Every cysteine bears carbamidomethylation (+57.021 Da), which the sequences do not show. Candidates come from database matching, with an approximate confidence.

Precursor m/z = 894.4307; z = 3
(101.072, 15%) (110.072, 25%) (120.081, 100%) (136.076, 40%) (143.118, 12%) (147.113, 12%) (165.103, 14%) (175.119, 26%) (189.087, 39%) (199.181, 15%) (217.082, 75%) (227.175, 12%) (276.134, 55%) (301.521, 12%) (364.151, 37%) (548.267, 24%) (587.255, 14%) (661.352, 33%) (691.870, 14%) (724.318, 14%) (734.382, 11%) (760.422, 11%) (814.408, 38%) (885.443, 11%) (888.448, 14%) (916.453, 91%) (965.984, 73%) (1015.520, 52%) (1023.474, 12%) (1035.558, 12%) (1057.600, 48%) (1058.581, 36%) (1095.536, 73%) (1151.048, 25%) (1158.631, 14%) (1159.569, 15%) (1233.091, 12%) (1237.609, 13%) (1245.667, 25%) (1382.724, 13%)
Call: SEFQCVVGFGGMHSTPSIVLSDQAK
Confidence: 99%
Also possible: none
Modified residues: only the fixed ones | Formula: C116H181N31O38S2 | Precursor mass error: +2.9 ppm | Cleavages seen: 15 of 24 | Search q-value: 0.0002 | Protein match: Kelch-like protein 22 (KLHL22, E1BS99) | Location: 295-319
Peak annotations: 101.072 -> imm Q, 110.072 -> imm H, 120.081 -> imm F, 147.113 -> y1, 189.087 -> a2, 217.082 -> b2, 276.134 -> int. FQ, 364.151 -> b3, 548.267 -> y5, 661.352 -> y6, 691.870 -> y13++, 760.422 -> y7, 814.408 -> y16++, 916.453 -> y18++, 965.984 -> y19++, 1015.520 -> y20++, 1057.600 -> y10, 1095.536 -> y21++, 1151.048 -> y22-NH3++, 1158.631 -> y11, 1159.569 -> y22++, 1233.091 -> y23++, 1245.667 -> y12, 1382.724 -> y13

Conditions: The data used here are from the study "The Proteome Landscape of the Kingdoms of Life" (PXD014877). Sample details: organism: Gallus gallus; fraction: high-pH fraction 7. The proteins underwent trypsin digestion. Mass spectrometer Q Exactive, fragmentation HCD.